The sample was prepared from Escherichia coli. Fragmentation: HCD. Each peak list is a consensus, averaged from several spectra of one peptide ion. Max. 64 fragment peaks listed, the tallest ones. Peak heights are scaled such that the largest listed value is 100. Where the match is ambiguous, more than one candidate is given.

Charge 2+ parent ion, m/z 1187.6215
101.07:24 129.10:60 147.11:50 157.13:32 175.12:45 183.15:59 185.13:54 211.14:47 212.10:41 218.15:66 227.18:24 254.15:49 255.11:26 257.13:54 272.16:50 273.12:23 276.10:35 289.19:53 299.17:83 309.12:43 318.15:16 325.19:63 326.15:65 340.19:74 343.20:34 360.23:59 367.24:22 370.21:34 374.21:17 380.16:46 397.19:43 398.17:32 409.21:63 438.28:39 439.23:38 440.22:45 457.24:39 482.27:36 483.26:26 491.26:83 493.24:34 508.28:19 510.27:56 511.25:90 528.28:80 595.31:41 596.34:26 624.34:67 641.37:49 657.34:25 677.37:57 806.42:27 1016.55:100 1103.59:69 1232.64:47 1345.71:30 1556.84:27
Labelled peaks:
| m/z | ion |
|---|---|
| 147.11 | y1 |
| 218.15 | y2 |
| 289.19 | y3 |
| 360.23 | y4 |
| 491.26 | y5 |
| 677.37 | y7 |
| 806.42 | y8 |
| 1016.55 | y10 |
| 1103.59 | y11 |
| 1232.64 | y12 |
| 1345.71 | y13 |
| 185.13 | b2 |
| 299.17 | b3 |
| 370.21 | b4 |
| 457.24 | b5 |
| 528.28 | b6 |
| 641.37 | b7 |
| 129.10 | y1-18 |
| 272.16 | y3-17 |
| 343.20 | y4-17 |
| 439.23 | b5-18 |
| 440.22 | b5-17 |
| 510.27 | b6-18 |
| 511.25 | b6-17 |
| 624.34 | b7-17 |
| 157.13 | a2 |
| 183.15 | int PL-28 |
| 211.14 | int PL |
| 227.18 | int LL |
| 255.11 | int NAS-18 |
| 257.13 | int ANA |
| 273.12 | int NAS |
| 276.10 | int M[+15.9949]Q |
| 318.15 | int SVM |
| 340.19 | int PLE |
| 374.21 | int LLM[+15.9949] |
| 657.34 | int PLESVM |
| 101.07 | imm(Q) |
Top candidate: IANASALLM[+15.9949]QLESPLESVMAAAK (confidence 99%)
Modified residues: oxidation on M9
Formula: C102H176N26O34S2
Matched intensity: 71%
Cleavages seen: 17 of 22
Organism: Escherichia coli
Order not shown by the fragments: I1-A2, L8-Q10, P14-L15, S17-V18